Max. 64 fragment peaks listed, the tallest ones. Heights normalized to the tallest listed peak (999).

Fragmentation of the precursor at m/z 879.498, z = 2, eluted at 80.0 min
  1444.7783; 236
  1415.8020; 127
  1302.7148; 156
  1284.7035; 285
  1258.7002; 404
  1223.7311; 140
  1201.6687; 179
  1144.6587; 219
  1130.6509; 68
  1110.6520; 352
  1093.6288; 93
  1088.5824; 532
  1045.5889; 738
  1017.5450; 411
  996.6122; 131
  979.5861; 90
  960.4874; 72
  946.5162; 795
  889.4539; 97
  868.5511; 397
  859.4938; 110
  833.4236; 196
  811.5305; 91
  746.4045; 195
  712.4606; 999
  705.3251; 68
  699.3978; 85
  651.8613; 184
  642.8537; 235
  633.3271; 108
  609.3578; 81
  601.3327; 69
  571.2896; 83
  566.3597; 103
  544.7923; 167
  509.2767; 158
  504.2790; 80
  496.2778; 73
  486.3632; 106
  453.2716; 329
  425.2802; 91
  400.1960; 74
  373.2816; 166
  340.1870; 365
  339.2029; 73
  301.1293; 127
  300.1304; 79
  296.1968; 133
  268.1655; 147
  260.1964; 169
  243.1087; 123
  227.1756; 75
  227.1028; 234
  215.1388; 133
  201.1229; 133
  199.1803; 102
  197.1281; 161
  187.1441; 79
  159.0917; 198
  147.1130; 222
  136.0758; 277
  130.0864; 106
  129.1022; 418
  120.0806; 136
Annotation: {"504.2790": "y4", "633.3271": "y5 +E", "746.4045": "y6 +L", "859.4938": "y7 +I", "946.5162": "y8 +S", "1045.5889": "y9 +V", "1144.6587": "y10 +V", "1258.7002": "y11 +N", "1444.7783": "y12 +W", "201.1229": "b2 +IS", "296.1968": "b3-H2O", "400.1960": "internal WNV", "159.0917": "W immonium"}
Interpretation: ISIWNVVSILETIRD (strong)
Mods: none; Molecular formula: C80H132N20O24; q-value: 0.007; Neutral mass: 1756.981 Da; Order not fixed by the main ion series: I1-S2, T12-D15

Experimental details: The proteins were cleaved with trypsin. Peptides were fragmented with HCD and the spectra were recorded on Orbitrap Exploris 480.